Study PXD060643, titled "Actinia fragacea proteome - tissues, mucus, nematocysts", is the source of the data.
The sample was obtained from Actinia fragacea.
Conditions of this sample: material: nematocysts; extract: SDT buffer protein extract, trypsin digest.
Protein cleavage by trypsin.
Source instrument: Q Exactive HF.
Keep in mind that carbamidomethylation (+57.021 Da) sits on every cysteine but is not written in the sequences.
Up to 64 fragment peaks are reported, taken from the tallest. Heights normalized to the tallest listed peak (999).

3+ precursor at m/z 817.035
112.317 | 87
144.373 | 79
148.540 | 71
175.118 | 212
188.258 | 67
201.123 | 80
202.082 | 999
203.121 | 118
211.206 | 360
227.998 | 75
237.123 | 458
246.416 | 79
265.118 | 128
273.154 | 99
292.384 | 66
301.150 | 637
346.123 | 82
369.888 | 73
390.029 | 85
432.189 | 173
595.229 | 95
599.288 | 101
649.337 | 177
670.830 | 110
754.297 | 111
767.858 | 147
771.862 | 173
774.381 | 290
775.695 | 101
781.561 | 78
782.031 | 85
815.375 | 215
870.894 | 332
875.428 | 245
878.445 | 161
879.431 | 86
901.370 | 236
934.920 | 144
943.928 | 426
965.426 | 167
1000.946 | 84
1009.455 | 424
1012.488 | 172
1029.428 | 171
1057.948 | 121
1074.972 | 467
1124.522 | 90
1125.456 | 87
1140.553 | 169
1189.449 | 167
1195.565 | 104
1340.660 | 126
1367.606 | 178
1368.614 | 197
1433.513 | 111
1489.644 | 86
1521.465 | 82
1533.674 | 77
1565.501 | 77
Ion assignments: 175.118 y1 | 201.123 int(SL) | 202.082 b2 | 273.154 a3 | 301.150 b3 | 432.189 b4 | 599.288 y5-17 | 670.830 y12^2 | 771.862 y14^2 | 774.381 y7 | 815.375 y15^2 | 870.894 y16-17^2 | 875.428 y8 | 934.920 y17-18^2 | 943.928 y17^2 | 1000.946 y18-17^2 | 1009.455 y18^2 | 1012.488 y9 | 1029.428 b19-18^2 | 1074.972 y19^2 | 1140.553 y10 | 1340.660 y12
Rank 1: SNVMMEQSSDSLQHTSAQNQAR
Estimated probability: 0.99
Modifications: none; Chemical formula: C95H157N33O39S2; Intensity explained: 56%; Bond coverage: 12 of 21; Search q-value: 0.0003; Protein match: peptidylprolyl isomerase (LOC116308236, A0A6P8J4C0); Residues: 627-648; Observed mass: 2448.083 Da